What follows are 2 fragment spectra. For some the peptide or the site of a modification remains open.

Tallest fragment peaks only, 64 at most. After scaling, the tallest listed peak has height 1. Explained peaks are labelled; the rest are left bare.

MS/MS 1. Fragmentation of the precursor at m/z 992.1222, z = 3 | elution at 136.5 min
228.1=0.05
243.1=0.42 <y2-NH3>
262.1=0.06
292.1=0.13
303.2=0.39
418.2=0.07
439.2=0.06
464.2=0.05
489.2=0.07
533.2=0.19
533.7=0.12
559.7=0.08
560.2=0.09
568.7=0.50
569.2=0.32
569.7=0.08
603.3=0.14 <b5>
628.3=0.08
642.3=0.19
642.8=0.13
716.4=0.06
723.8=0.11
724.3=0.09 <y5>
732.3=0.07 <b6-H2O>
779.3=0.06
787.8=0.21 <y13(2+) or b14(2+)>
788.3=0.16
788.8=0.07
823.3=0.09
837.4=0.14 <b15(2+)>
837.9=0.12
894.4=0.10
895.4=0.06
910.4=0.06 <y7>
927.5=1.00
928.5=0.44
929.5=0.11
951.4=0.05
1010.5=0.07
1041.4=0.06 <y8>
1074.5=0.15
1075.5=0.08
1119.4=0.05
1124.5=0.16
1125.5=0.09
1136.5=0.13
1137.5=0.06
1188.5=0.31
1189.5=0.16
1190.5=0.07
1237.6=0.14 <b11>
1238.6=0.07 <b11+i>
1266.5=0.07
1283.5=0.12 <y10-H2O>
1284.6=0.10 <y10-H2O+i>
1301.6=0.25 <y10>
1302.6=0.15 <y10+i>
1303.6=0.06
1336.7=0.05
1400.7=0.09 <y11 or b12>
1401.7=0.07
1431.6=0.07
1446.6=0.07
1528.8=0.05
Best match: VLNLYFLDSGDYSSVPYMEGYDWIK, probability 80%; else anything else, probability 20%

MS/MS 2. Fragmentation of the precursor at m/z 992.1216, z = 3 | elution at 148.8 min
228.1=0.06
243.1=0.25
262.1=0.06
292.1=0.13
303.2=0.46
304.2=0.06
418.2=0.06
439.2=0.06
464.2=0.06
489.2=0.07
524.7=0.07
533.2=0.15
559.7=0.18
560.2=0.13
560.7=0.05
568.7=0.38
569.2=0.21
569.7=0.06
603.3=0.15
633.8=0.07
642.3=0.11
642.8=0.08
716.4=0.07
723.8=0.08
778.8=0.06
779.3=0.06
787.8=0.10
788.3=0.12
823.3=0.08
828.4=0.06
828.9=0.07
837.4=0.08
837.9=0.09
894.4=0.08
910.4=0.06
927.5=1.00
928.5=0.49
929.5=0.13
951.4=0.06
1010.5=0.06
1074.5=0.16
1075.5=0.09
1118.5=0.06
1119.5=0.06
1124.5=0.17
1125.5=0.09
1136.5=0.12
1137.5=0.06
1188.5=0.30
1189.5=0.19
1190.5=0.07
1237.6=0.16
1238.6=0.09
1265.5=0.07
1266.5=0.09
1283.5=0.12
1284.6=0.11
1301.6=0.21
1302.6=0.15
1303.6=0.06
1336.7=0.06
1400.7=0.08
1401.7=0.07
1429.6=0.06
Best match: no reliable match

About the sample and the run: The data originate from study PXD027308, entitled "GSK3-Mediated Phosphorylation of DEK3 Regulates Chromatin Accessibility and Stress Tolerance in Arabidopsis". Sample from Arabidopsis thaliana. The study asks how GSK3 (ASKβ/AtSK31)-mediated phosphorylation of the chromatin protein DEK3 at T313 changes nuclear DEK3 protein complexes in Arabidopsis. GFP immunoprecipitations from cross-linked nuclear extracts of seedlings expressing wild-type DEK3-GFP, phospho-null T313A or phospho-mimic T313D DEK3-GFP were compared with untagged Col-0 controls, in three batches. The protease here was trypsin. Acquisition: HCD on Q Exactive. Fragment tolerance: 0.5 m/z.